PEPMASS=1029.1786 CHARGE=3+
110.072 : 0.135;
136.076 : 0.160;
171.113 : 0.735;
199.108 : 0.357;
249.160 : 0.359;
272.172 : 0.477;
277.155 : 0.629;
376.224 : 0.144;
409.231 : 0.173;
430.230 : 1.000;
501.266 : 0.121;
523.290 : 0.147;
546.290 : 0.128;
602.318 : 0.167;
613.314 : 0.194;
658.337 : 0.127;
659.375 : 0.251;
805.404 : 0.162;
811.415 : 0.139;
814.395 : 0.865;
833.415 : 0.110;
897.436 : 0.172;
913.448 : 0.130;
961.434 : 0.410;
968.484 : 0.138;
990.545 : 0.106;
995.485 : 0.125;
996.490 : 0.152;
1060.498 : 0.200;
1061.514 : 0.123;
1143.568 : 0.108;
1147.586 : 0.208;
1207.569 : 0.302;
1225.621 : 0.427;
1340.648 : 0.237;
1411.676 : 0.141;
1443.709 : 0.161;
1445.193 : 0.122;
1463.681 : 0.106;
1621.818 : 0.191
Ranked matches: {"TPPAGVFYQGWSATPIAN[+0.9840]GSLGHDIHHPR as its M+1 isotope": "good"}
Mods: deamidation on N18 | Formula: C140H202N40O40 | Calculated monoisotopic mass: 3083.5002 Da | Share of listed intensity explained: 42% | Backbone bonds with an ion: 12 of 28 | Observed mass: 3084.514 Da (M+1 peak)
Identified fragments:
| m/z | ion |
|---|---|
| 272.172 | y2 |
| 409.231 | y3 |
| 546.290 | y4 |
| 659.375 | y5 |
| 968.484 | y8 |
| 1225.621 | y11 |
| 613.314 | y11(2+) |
| 1340.648 | y12 |
| 1411.676 | y13 |
| 1621.818 | y15 |
| 811.415 | y15(2+) |
| 1443.709 | y27(2+) |
| 199.108 | b2 |
| 523.290 | b6 |
| 833.415 | b8 |
| 171.113 | a2 |
| 110.072 | Imm-H |
| 136.076 | Imm-Y |

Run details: The sample: organism: Halichondria panicea; material: dissociated sponge cells. enzyme=trypsin. Spectra from Q Exactive Plus, fragmentation method HCD.